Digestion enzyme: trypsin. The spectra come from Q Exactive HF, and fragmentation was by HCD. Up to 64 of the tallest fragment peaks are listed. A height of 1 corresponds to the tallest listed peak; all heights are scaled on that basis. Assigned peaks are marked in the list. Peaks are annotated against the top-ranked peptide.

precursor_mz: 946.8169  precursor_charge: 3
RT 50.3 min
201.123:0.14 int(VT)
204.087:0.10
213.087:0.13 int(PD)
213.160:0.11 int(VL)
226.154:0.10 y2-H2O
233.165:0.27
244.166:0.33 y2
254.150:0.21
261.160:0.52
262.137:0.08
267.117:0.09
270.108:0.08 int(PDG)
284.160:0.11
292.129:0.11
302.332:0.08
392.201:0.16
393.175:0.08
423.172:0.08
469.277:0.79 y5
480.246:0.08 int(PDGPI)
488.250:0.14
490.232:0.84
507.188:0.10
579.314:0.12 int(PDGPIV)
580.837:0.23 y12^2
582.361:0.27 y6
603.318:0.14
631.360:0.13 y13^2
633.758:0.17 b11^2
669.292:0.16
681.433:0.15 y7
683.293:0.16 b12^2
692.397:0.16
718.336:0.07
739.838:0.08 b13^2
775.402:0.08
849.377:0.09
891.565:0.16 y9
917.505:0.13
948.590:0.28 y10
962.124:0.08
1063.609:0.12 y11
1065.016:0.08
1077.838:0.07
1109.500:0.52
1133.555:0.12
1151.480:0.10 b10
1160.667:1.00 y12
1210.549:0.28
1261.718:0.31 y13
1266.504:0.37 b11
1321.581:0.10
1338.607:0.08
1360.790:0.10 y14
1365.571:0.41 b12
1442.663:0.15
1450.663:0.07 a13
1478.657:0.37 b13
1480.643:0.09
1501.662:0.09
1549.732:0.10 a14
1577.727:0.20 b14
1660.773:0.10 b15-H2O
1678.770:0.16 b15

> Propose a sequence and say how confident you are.
AEC[+57.0215]GGYRIEDDVLVTPDGPIVLPGAPK (high, 99%)

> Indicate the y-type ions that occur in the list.
y2, y5, y6, y7, y9, y10, y11, y12, y13 and y14.